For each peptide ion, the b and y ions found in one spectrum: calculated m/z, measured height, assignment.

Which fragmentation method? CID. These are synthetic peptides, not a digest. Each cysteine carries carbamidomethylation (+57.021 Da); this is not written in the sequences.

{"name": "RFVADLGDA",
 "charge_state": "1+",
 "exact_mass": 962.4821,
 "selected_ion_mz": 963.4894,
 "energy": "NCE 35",
 "mz_values": [474.282, 589.309, 702.393, 759.415, 874.442],
 "intensity_values": [4, 69, 3, 3, 100],
 "ion": ["b4", "b5", "b6", "b7", "b8"]}

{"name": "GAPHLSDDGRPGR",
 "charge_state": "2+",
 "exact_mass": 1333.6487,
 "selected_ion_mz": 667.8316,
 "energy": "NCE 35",
 "mz_values": [226.119, 329.193, 363.178, 386.688, 476.262, 486.746, 503.739, 542.316, 552.265, 555.276, 563.294, 580.776, 603.802, 639.321, 657.343, 678.321, 772.370, 793.348, 850.369, 859.402, 972.486, 1006.470, 1109.545, 1160.544, 1206.597],
 "intensity_values": [12, 29, 10, 24, 27, 4, 6, 100, 4, 8, 12, 12, 67, 37, 59, 24, 14, 63, 4, 16, 8, 37, 2, 12, 2],
 "ion": ["b3", "y3", "b4", "y7++", "b5", "y9++", "b10++", "y5", "b11++", "y10++", "b6", "b12++", "y11++", "y12++", "y6", "b7", "y7", "b8", "b9", "y8", "y9", "b10", "y10", "b12", "y11"]}

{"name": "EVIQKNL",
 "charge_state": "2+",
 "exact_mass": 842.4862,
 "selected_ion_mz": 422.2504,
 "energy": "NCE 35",
 "mz_values": [132.102, 229.118, 246.145, 251.653, 299.682, 308.195, 342.202, 356.703, 357.729, 374.240, 470.261, 502.298, 598.356, 615.382, 712.399, 714.451],
 "intensity_values": [13, 27, 13, 4, 10, 75, 12, 10, 15, 96, 13, 100, 12, 63, 15, 6],
 "ion": ["y1", "b2", "y2", "y4++", "b5++", "y5++", "b3", "b6++", "y6++", "y3", "b4", "y4", "b5", "y5", "b6", "y6"]}

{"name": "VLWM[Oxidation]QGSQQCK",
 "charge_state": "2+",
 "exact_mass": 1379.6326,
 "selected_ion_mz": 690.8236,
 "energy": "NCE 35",
 "mz_values": [213.160, 307.143, 354.161, 399.239, 418.190, 435.202, 491.708, 546.274, 563.261, 584.747, 641.289, 650.293, 674.333, 707.314, 731.354, 818.387, 835.373, 946.445, 982.408, 1074.504, 1168.487, 1234.534],
 "intensity_values": [1, 7, 3, 5, 5, 6, 2, 11, 7, 100, 11, 11, 12, 22, 3, 10, 18, 6, 19, 7, 10, 5],
 "ion": ["b2", "y2", "y6++", "b3", "y7++", "y3", "y8++", "b4", "y4", "y9++", "y10++", "y5", "b5", "y6", "b6", "b7", "y7", "b8", "y8", "b9", "y9", "b10"]}

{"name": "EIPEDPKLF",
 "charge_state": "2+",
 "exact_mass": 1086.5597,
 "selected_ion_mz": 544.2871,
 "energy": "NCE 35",
 "mz_values": [166.086, 243.134, 405.206, 407.265, 423.224, 461.748, 469.229, 479.766, 504.318, 584.256, 619.345, 845.440, 922.488],
 "intensity_values": [4, 6, 1, 1, 100, 8, 2, 2, 11, 3, 2, 24, 4],
 "ion": ["y1", "b2", "b7++", "y3", "y7++", "b8++", "b4", "y8++", "y4", "b5", "y5", "y7", "b8"]}

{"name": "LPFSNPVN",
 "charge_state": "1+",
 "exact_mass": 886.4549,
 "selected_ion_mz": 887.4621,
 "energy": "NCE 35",
 "mz_values": [329.182, 358.213, 443.225, 445.245, 530.257, 559.287, 656.340, 677.325, 755.409, 774.378],
 "intensity_values": [20, 6, 8, 5, 5, 100, 7, 6, 76, 16],
 "ion": ["y3", "b3", "y4", "b4", "y5", "b5", "b6", "y6", "b7", "y7"]}

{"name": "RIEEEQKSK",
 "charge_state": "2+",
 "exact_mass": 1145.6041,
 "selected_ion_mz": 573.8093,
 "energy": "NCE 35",
 "mz_values": [234.145, 270.192, 362.240, 393.193, 399.235, 439.217, 457.241, 490.298, 495.759, 500.757, 528.278, 619.341, 657.320, 748.384, 785.379, 877.426, 913.474, 990.510, 1000.506],
 "intensity_values": [32, 2, 7, 1, 19, 1, 8, 19, 4, 49, 30, 12, 59, 8, 61, 2, 100, 5, 15],
 "ion": ["y2", "b2", "y3", "b6++", "b3", "y7++", "b7++", "y4", "y8++", "b8++", "b4", "y5", "b5", "y6", "b6", "y7", "b7", "y8", "b8"]}

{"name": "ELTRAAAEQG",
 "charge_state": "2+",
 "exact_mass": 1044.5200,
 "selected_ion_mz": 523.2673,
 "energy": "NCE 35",
 "mz_values": [204.098, 243.134, 333.140, 344.182, 402.204, 404.178, 421.722, 458.746, 475.215, 485.751, 500.283, 546.252, 571.320, 642.357, 702.353, 713.394, 803.401, 842.437],
 "intensity_values": [32, 5, 23, 2, 3, 42, 16, 17, 9, 100, 9, 6, 8, 50, 5, 49, 19, 55],
 "ion": ["y2", "b2", "y3", "b3", "y8++", "y4", "b8++", "y9++", "y5", "b9++", "b4", "y6", "b5", "b6", "y7", "b7", "y8", "b8"]}

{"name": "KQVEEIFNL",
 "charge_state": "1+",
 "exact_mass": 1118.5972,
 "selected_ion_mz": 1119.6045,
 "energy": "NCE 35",
 "mz_values": [356.229, 393.213, 485.272, 614.314, 635.340, 727.398, 764.383, 863.451, 874.467, 988.510, 991.509],
 "intensity_values": [3, 1, 11, 23, 1, 91, 2, 3, 100, 70, 8],
 "ion": ["b3", "y3", "b4", "b5", "y5", "b6", "y6", "y7", "b7", "b8", "y8"]}

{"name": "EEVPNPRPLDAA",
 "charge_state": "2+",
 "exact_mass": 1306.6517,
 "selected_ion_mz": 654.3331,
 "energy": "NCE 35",
 "mz_values": [259.092, 276.119, 358.161, 475.756, 486.256, 516.777, 525.291, 569.257, 574.291, 589.812, 609.809, 642.357, 739.410, 822.410, 853.453, 950.505, 1032.547, 1049.574, 1147.574],
 "intensity_values": [10, 2, 11, 100, 17, 2, 15, 6, 4, 4, 10, 5, 37, 11, 5, 86, 7, 5, 1],
 "ion": ["b2", "y3", "b3", "y9++", "y5", "b9++", "y10++", "b5", "b10++", "y11++", "b11++", "y6", "y7", "b7", "y8", "y9", "b9", "y10", "b10"]}